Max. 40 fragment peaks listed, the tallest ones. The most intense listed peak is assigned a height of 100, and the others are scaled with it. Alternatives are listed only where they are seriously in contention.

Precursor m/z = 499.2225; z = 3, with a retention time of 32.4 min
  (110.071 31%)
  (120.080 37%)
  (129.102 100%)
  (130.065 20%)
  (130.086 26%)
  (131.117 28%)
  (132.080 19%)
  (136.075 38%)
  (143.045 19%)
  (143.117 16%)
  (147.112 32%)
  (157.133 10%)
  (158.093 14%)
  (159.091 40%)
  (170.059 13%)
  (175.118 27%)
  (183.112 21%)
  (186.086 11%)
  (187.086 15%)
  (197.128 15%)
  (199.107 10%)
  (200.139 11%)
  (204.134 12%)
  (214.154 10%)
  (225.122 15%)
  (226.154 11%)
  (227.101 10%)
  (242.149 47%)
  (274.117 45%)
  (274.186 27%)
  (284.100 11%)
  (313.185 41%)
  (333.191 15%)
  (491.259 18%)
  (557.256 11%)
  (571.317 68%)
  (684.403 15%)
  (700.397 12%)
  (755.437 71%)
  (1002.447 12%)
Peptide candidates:
  DWKPESDM[Oxidation]GTWK (confidence 90%)
Calculated mass: 1494.6449 Da; Bond coverage: 3 of 11; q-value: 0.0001; Neutral mass: 1494.646 Da; Stretches of unproven order: D1-M8, G9-T10
What each peak is: y1-H2O 129.102; y1-NH3 130.086; y1 147.112; imm W 159.091; a2 274.117; b2-H2O 284.100; y2 333.191; y4 491.259; y9-CH4SO 1002.447
Further peaks fit a co-eluting peptide: LQALPAEVR (2+, m/z 498.80): y1 175.118; b2 242.149; y2 274.186; b3 313.185; y5 571.317; y6 684.403; y7 755.437

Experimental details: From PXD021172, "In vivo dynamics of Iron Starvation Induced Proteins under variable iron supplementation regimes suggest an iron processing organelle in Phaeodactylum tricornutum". Derived from Phaeodactylum tricornutum. Experimental condition: material: cells. Proteins were subjected to digestion with trypsin. Instrument: Q Exactive Plus.